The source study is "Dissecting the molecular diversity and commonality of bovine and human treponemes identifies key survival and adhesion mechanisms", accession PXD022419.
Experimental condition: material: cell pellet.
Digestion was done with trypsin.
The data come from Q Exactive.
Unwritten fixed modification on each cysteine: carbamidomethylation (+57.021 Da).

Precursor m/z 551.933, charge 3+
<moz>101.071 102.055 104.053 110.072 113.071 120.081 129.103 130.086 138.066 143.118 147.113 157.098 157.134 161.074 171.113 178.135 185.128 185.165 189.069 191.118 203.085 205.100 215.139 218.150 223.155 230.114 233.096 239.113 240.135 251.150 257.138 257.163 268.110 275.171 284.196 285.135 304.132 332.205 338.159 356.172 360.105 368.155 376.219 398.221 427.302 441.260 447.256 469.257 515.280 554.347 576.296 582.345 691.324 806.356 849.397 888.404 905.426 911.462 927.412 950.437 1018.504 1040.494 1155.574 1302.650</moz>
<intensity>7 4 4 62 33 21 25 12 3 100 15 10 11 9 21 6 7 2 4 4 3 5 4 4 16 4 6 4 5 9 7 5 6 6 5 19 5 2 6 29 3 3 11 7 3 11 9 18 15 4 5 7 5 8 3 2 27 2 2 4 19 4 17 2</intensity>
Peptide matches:
1) GMTMAIVTHEMSFAK, probable, 90%
Molecular formula: C71H116N18O21S3; Theoretical neutral mass: 1652.7725 Da; Explained intensity: 24%; Bonds covered: 5 of 14; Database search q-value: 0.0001; Observed mass: 1652.777 Da; Order not fixed by the main ion series: G1-M2, T3-V7, H9-F13
Identified fragments:
102.055: imm. E
104.053: imm. M
110.072: imm. H
120.081: imm. F
129.103: y1-H2O
130.086: y1-NH3
147.113: y1
161.074: a2
189.069: b2
218.150: y2
849.397: y7
950.437: y8